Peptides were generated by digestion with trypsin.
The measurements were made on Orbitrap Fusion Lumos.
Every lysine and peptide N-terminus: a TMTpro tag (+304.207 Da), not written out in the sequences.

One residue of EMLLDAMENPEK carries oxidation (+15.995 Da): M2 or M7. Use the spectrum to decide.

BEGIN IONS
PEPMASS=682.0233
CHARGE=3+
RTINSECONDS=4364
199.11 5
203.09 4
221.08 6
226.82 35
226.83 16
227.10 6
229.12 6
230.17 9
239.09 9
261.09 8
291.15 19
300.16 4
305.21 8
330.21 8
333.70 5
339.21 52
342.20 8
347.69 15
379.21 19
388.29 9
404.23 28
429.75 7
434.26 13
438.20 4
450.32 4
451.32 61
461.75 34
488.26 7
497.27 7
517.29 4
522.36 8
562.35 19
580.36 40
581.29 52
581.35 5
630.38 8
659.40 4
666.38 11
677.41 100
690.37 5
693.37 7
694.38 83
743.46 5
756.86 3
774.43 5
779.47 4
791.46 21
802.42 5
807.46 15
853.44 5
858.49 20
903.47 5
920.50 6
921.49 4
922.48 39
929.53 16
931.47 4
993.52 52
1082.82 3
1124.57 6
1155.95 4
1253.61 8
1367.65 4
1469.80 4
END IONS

The modification is located at M2, i.e. EM[Oxidation]LLDAMENPEK. The signal assigned to b2 at 581.29, b3 at 694.38 and b6 at 993.52 is compatible with M2 and not with M7.

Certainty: 0.99
Ion assignments:
- 677.41: y3
- 694.38: b3
- 451.32: y1
- 581.29: b2
- 993.52: b6
- 339.21: y3++
- 580.36: y2
- 922.48: b5
- 791.46: y4
- 858.49: b5-CH4SO
- 562.35: y2-H2O
- 929.53: b6-CH4SO
- 807.46: b4
- 434.26: b1
- 666.38: a3
- 305.21: whole tag
- 261.09: internal ME
- 630.38: b3-CH4SO
- 330.21: y3-H2O++
- 342.20: internal LLD
- 1253.61: b8
- 1124.57: b7
- 229.12: internal LD
- 920.50: y5
- 227.10: internal PE
- 903.47: y5-NH3
- 743.46: b4-CH4SO
- 199.11: internal PE-CO
- 774.43: y4-NH3
- 1367.65: b9
- 300.16: internal LDA
- 659.40: y3-H2O
- 517.29: b2-CH4SO
- 779.47: a4
- 203.09: internal AM